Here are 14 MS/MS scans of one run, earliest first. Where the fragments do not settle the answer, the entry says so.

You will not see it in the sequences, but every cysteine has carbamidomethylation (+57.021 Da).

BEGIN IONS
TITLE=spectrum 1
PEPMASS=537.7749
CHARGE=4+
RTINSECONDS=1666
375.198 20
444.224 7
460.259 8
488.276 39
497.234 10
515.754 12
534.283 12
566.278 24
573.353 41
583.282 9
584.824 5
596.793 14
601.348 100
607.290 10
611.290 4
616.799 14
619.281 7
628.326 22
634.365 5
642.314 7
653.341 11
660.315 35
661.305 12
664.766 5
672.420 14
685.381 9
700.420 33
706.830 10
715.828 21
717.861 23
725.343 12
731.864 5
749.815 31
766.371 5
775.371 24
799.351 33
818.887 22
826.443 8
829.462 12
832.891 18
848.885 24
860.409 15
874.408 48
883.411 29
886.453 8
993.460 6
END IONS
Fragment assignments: 634.37 is y5; 375.20 is y6^2+ +D; 886.45 is y7 +H; 515.75 is y9^2+ +GS; 566.28 is y10^2+ +T; 616.80 is y11^2+ +T; 660.32 is y12^2+ +S; 601.35 is b5; 700.42 is b6 +V; 829.46 is b7 +E; 534.28 is y10-CH4SO^2+; 715.83 is y13-H2O^2+; 573.35 is a5; 672.42 is a6
Putative peptide: ARPYLVESTTGSHDLQM[Oxidation]VK (very strong)
Mods: oxidation on M17
Calculated monoisotopic mass: 2147.0681 Da
Matched intensity: 42%
Precursor neutral mass: 2147.070 Da
Order taken from the database: A1-L5, G11-S12, L15-K19

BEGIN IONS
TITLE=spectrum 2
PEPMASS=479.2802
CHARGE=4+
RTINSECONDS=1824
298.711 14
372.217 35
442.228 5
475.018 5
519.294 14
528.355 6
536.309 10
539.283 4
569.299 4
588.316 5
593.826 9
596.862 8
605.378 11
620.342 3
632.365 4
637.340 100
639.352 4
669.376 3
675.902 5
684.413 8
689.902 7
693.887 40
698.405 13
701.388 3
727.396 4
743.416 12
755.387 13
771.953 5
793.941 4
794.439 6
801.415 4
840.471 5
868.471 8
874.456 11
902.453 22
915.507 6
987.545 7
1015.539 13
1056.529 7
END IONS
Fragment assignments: 372.22 is y4; 519.29 is y5 +F; 915.51 is y8 +PLW; 536.31 is y9^2+ +R; 593.83 is y10^2+ +D; 637.34 is y11^2+ +S; 693.89 is y12^2+ +I; 743.42 is y13^2+ +V; 793.94 is y14^2+ +T; 528.36 is b5; 605.38 is b11^2+; 698.41 is b12^2+ +W; 771.95 is b13^2+ +F; 801.42 is y7-NH3; 596.86 is b11-NH3^2+; 689.90 is b12-NH3^2+; 840.47 is b15-NH3^2+; 475.02 is prec-NH3^4+; 794.44 is y14^2+ M+1
Putative peptide: KAKTVISDRPLWFPGAK (very strong)
Mods: none
Calculated monoisotopic mass: 1913.0887 Da
Matched intensity: 67%
Precursor neutral mass: 1913.092 Da
Order taken from the database: K1-K3, P10-L11, P14-K17

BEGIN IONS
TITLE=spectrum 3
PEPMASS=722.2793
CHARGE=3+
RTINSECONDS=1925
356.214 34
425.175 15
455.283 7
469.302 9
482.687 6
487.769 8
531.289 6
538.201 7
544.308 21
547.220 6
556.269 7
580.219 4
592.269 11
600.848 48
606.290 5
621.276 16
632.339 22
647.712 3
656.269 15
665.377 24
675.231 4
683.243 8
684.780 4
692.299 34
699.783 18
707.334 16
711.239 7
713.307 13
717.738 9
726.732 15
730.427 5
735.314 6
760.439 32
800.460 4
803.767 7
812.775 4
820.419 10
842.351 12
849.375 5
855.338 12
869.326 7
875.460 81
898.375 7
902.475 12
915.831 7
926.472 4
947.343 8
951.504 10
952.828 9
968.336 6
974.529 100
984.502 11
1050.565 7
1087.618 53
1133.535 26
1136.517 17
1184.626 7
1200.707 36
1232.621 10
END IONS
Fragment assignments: -
Putative peptide: no reliable match
Precursor neutral mass: 2163.816 Da
Part of the spectrum fits: IELLVDKTENLR/2 at m/z 721.92, with 469.30 is b4; 531.29 is y4; 632.34 is y5; 875.46 is y7; 974.53 is y8; 1087.62 is y9

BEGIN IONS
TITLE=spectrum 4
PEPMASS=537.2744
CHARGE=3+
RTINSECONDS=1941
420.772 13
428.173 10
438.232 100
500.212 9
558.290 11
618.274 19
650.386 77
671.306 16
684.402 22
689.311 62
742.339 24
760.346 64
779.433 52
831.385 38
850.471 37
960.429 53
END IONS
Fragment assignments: 438.23 is y4; 650.39 is y6 +IV; 779.43 is y7 +E; 850.47 is y8 +A; 618.27 is b6; 689.31 is b7 +A; 760.35 is b8 +A; 831.39 is b9 +A; 960.43 is b10 +E; 671.31 is b7-H2O; 742.34 is b8-H2O
Putative peptide: DSGKTEAAAEIVFSGK (strong)
Mods: none
Calculated monoisotopic mass: 1608.7995 Da
Matched intensity: 89%
Precursor neutral mass: 1608.801 Da
Order taken from the database: D1-E6, I11-V12, F13-K16

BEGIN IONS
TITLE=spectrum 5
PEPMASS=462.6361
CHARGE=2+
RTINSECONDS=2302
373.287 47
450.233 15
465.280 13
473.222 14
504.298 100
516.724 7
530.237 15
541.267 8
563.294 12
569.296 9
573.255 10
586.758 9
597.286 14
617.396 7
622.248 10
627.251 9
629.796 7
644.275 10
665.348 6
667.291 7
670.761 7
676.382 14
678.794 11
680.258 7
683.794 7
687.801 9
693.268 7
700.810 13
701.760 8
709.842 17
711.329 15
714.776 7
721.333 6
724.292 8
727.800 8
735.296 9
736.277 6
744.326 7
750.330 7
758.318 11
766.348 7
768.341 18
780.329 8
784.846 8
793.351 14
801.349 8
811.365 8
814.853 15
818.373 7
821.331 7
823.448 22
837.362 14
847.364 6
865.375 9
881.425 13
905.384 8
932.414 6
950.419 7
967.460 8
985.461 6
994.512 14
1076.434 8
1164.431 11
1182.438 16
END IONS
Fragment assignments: -
Putative peptide: unknown
Precursor neutral mass: 923.258 Da

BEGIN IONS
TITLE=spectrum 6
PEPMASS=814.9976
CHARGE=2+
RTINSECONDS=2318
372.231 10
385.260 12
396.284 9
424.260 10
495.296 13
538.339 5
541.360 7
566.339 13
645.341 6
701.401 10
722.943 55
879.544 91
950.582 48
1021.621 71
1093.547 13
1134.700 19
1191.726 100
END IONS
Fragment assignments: 385.26 is y3 +PLR; 879.54 is y8; 950.58 is y9 +A; 1021.62 is y10 +A; 1134.70 is y11 +L; 1191.73 is y12 +G; 722.94 is y15^2+ +PGV; 495.30 is b6; 424.26 is internal PGVGL
Putative peptide: LAPGVGLAAPQIGVPLR (strong)
Mods: none
Calculated monoisotopic mass: 1627.9774 Da
Matched intensity: 85%
Precursor neutral mass: 1627.981 Da
Order taken from the database: L1-A2, P3-V5, P10-V14, P15-R17

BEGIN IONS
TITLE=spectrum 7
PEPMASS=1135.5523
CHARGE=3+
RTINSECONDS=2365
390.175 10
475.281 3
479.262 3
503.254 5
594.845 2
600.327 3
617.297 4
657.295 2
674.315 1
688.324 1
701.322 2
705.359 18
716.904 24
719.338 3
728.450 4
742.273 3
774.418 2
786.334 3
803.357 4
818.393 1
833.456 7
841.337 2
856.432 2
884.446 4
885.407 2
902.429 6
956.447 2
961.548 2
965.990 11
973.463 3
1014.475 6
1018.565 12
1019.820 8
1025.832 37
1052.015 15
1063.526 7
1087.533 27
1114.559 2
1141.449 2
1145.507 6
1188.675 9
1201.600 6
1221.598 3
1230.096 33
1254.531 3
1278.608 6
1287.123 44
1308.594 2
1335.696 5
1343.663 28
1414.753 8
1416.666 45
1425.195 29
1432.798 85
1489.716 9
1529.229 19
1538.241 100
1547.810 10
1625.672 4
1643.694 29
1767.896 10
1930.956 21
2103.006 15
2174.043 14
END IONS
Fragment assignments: 479.26 is y4; 705.36 is y6 +PE; 833.46 is y7 +K; 961.55 is y8 +K; 1018.57 is y9 +G; 1188.68 is y11 +GL; 594.85 is y11^2+; 1432.80 is y13 +PF; 716.90 is y13^2+; 1547.81 is y14 +D; 774.42 is y14^2+; 1767.90 is y16 +GY; 884.45 is y16^2+; 1930.96 is y17 +Y; 965.99 is y17^2+; 2103.01 is y19 +GD; 1052.02 is y19^2+; 2174.04 is y20 +A; 1087.53 is y20^2+; 1201.60 is y22^2+ +EV; 1230.10 is y23^2+ +G; 1287.12 is y24^2+ +N; 1343.66 is y25^2+ +L; 1425.20 is y26^2+ +Y; 1489.72 is y27^2+ +E; 1538.24 is y28^2+ +P; 1025.83 is y28^3+; 1063.53 is y29^3+ +I; 719.34 is b6; 688.32 is y6-NH3; 1221.60 is y23-NH3^2+; 1278.61 is y24-NH3^2+; 1416.67 is y26-NH3^2+; 1529.23 is y28-H2O^2+; 701.32 is b6-H2O; 503.25 is internal IPEY; 617.30 is internal PEYLN; 674.32 is internal PEYLNG
Putative peptide: SEIPEYLNGEVAGDYGYDPFGLGKKPENFAK (very strong)
Mods: none
Calculated monoisotopic mass: 3403.6249 Da
Matched intensity: 84%
Precursor neutral mass: 3403.635 Da
Order taken from the database: S1-E2, E10-V11, G13-D14, G16-Y17, P19-F20, G21-L22, P26-E27, N28-K31

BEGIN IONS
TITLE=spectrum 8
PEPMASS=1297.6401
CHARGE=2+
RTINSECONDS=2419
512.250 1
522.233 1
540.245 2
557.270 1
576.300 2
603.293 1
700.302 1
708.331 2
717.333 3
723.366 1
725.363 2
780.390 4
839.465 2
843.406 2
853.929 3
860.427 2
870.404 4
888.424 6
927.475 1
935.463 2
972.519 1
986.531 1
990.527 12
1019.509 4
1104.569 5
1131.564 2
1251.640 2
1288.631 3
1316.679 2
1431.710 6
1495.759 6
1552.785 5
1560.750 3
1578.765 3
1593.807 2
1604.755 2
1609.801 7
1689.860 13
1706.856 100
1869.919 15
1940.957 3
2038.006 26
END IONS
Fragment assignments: 576.30 is y5; 723.37 is y6 +F; 780.39 is y7 +G; 990.53 is y9 +PL; 1104.57 is y10 +N; 1251.64 is y11 +F; 1495.76 is y13 +PF; 1552.79 is y14 +G; 1609.80 is y15 +G; 1706.86 is y16 +P; 853.93 is y16^2+; 1869.92 is y17 +Y; 935.46 is y17^2+; 1940.96 is y18 +A; 2038.01 is y19 +P; 1019.51 is y19^2+; 557.27 is b7; 725.36 is b9 +PA; 888.42 is b10 +Y; 1604.76 is b17; 972.52 is y9-H2O; 540.25 is b7-NH3; 708.33 is b9-NH3; 870.40 is b10-H2O; 860.43 is a10; 1288.63 is prec-H2O^2+; 603.29 is internal PFFNP
Putative peptide: GLAGSGNPAYPGGPFFNPLGFGKDEK (very strong)
Mods: none
Calculated monoisotopic mass: 2593.2601 Da
Matched intensity: 84%
Species: Arabidopsis thaliana
Precursor neutral mass: 2593.266 Da
Order taken from the database: G1-N7, P14-F15, P18-L19, G22-K26

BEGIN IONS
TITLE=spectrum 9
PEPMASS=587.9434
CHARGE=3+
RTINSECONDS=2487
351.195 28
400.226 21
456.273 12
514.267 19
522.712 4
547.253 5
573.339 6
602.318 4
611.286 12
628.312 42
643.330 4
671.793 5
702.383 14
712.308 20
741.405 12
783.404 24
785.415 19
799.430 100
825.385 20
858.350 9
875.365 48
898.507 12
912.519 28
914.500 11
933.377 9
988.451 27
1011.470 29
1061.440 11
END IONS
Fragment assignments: -
Putative peptide: no confident match
Precursor neutral mass: 1760.808 Da

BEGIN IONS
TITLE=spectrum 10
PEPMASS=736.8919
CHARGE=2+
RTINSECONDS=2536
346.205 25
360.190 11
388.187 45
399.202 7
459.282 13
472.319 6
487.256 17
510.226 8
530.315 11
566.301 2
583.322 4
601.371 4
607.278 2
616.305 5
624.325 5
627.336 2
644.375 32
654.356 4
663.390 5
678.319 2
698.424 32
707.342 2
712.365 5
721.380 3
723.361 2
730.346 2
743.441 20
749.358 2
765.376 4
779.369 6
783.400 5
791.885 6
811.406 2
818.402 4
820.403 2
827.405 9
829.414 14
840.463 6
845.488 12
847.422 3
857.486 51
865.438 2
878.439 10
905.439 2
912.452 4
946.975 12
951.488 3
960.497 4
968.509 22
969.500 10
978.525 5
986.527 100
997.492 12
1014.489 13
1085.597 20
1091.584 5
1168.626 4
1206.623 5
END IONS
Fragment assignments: 346.21 is y4; 644.38 is y7 +NAL; 743.44 is y8 +V; 857.49 is y9 +N; 986.53 is y10 +E; 1085.60 is y11 +V; 388.19 is b3 +[Gln->pyro-Glu]-QYL; 487.26 is b4 +V; 616.31 is b5 +E; 730.35 is b6 +N; 829.41 is b7 +V; 1014.49 is b9 +NA; 840.46 is y9-NH3; 968.51 is y10-H2O; 969.50 is y10-NH3; 811.41 is b7-H2O; 360.19 is a3; 399.20 is internal NVNA
Putative peptide: [Gln->pyro-Glu]-QYLVENVNALAAGK (very strong)
Mods: cyclisation to pyroglutamate on the N-terminus
Calculated monoisotopic mass: 1471.7671 Da
Matched intensity: 63%
Precursor neutral mass: 1471.769 Da
Order taken from the database: Q1-L3, N8-A9, A11-K14

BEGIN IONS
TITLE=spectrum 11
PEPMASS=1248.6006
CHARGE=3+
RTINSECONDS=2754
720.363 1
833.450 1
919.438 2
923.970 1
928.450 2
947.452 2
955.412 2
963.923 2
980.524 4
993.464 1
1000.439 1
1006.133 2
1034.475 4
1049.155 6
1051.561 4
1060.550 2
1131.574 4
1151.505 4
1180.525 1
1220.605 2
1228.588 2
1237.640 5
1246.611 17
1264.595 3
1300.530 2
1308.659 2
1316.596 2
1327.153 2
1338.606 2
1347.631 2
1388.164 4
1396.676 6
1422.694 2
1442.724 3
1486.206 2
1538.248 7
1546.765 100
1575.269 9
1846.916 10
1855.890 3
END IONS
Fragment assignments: -
Putative peptide: unassigned
Precursor neutral mass: 3742.780 Da

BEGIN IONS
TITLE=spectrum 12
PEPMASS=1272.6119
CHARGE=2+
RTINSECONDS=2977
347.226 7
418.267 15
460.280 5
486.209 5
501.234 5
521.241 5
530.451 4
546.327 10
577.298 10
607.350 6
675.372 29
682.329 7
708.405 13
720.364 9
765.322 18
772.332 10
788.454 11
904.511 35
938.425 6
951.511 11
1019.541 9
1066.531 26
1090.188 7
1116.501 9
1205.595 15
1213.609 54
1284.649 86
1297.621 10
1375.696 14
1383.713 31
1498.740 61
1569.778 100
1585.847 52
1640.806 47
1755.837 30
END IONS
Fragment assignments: 347.23 is y3 +LSK; 418.27 is y4 +A; 546.33 is y5 +Q; 675.37 is y6 +E; 788.45 is y7 +I; 951.51 is y8 +Y; 1066.53 is y9 +D; 1213.61 is y10 +F; 1284.65 is y11 +A; 1383.71 is y12 +V; 1498.74 is y13 +D; 1569.78 is y14 +A; 1640.81 is y15 +A; 772.33 is b8-H2O
Putative peptide: STLNGTDTNAADVAFDYIEQALSK (very strong)
Mods: none
Calculated monoisotopic mass: 2543.2027 Da
Matched intensity: 65%
Precursor neutral mass: 2543.209 Da
Order taken from the database: S1-N9, L22-K24

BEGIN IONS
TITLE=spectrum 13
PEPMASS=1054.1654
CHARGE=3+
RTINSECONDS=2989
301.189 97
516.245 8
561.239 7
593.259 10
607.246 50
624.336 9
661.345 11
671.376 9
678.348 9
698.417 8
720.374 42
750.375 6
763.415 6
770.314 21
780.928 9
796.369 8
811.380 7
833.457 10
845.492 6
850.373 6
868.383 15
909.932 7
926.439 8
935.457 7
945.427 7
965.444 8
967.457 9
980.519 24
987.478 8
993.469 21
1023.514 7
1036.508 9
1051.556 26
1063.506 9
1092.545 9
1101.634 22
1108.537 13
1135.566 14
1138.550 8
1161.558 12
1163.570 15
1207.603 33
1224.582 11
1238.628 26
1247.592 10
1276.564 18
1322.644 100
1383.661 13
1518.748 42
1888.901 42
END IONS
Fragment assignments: -
Putative peptide: unidentified
Precursor neutral mass: 3159.474 Da

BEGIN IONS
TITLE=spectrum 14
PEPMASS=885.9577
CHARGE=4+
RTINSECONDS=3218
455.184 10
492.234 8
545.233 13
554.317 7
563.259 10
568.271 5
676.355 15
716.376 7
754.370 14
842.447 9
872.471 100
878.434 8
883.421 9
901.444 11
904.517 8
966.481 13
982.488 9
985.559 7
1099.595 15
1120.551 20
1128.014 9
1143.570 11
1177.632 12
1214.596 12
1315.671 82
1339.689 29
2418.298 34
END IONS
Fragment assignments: 492.23 is y4; 563.26 is y5 +A; 676.36 is y6 +L; 872.47 is y8 +PV; 985.56 is y9 +L; 1099.60 is y10 +N; 1315.67 is y12 +SE; 754.37 is b9; 901.44 is b10 +F; 1143.57 is b12 +IE; 1214.60 is b13 +A; 568.27 is b7-H2O; 883.42 is b10-H2O
Putative peptide: EGAITGGPAFIEAVGENILDATVSENLPVLATDEK (strong)
Mods: none
Calculated monoisotopic mass: 3539.7883 Da
Matched intensity: 62%
Species: Arabidopsis thaliana
Precursor neutral mass: 3539.802 Da
Order taken from the database: E1-A9, I11-E12, V14-V23, S24-E25, P28-V29, T32-K35

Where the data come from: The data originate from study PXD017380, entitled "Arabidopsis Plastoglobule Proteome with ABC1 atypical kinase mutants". Taxonomy: Arabidopsis thaliana. The study asks how loss of ABC1 atypical kinases changes the protein composition of chloroplast plastoglobules and thylakoids in Arabidopsis. Wild type and null mutants abc1k1, abc1k3 and abc1k6 were grown on soil, and plastoglobule and thylakoid proteins were separated on two gels (biological replicates). Each lane was cut into gel slices and analysed by label-free LC-MS/MS. Sample conditions: strain: Col-0; time: 2.5 weeks growth; medium: soil, 16 hour photoperiod. The digestion used trypsin. Instrument for these spectra: Q Exactive.